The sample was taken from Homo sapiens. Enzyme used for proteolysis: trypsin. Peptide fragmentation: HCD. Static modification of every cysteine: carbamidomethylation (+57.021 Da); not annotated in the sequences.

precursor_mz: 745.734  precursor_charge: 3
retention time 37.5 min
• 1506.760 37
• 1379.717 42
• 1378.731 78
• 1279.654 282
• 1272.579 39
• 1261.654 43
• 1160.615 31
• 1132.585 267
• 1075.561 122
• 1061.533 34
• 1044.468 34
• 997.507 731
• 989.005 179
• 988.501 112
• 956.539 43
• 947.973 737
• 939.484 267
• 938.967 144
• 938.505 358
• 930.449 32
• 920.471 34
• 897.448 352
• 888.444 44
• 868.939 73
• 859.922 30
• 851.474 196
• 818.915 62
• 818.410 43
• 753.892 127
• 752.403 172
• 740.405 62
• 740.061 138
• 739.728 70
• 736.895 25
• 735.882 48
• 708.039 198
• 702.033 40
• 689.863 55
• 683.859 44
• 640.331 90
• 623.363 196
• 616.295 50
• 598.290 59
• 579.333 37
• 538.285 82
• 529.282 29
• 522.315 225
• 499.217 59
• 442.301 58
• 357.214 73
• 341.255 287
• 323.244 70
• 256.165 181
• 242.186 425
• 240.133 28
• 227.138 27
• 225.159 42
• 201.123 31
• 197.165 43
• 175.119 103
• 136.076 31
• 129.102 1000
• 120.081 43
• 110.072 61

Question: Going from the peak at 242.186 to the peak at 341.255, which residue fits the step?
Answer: The observed gap, 99.069, agrees with the residue mass of valine (V), 99.068.

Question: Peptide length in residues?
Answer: Peptide length = 21 residues.

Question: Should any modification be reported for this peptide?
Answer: No, none to report.

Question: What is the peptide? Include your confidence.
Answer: LKVTGTEGAVFGHSVETPHIR [high, 99%]

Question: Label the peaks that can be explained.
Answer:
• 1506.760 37 [none]
• 1379.717 42 [none]
• 1378.731 78 [y12]
• 1279.654 282 [y11]
• 1272.579 39 [none]
• 1261.654 43 [y11-H2O]
• 1160.615 31 [none]
• 1132.585 267 [y10]
• 1075.561 122 [y9]
• 1061.533 34 [none]
• 1044.468 34 [none]
• 997.507 731 [y19++]
• 989.005 179 [y19-H2O++ 13C]
• 988.501 112 [y19-H2O++]
• 956.539 43 [b10]
• 947.973 737 [y18++]
• 939.484 267 [none]
• 938.967 144 [y18-H2O++]
• 938.505 358 [y8]
• 930.449 32 [none]
• 920.471 34 [none]
• 897.448 352 [y17++]
• 888.444 44 [y17-H2O++]
• 868.939 73 [y16++]
• 859.922 30 [none]
• 851.474 196 [y7]
• 818.915 62 [y15++ 13C]
• 818.410 43 [y15++]
• 753.892 127 [y14++]
• 752.403 172 [y6]
• 740.405 62 [none]
• 740.061 138 [precursor-NH3+++]
• 739.728 70 [precursor-H2O+++]
• 736.895 25 [none]
• 735.882 48 [none]
• 708.039 198 [y20+++]
• 702.033 40 [none]
• 689.863 55 [y12++]
• 683.859 44 [b14-H2O++]
• 640.331 90 [y11++]
• 623.363 196 [y5]
• 616.295 50 [none]
• 598.290 59 [none]
• 579.333 37 [none]
• 538.285 82 [y9++]
• 529.282 29 [y9-H2O++]
• 522.315 225 [y4]
• 499.217 59 [none]
• 442.301 58 [b4]
• 357.214 73 [none]
• 341.255 287 [b3]
• 323.244 70 [b3-H2O]
• 256.165 181 [none]
• 242.186 425 [b2]
• 240.133 28 [none]
• 227.138 27 [none]
• 225.159 42 [b2-NH3]
• 201.123 31 [VT internal]
• 197.165 43 [none]
• 175.119 103 [y1]
• 136.076 31 [none]
• 129.102 1000 [none]
• 120.081 43 [imm(F)]
• 110.072 61 [imm(H)]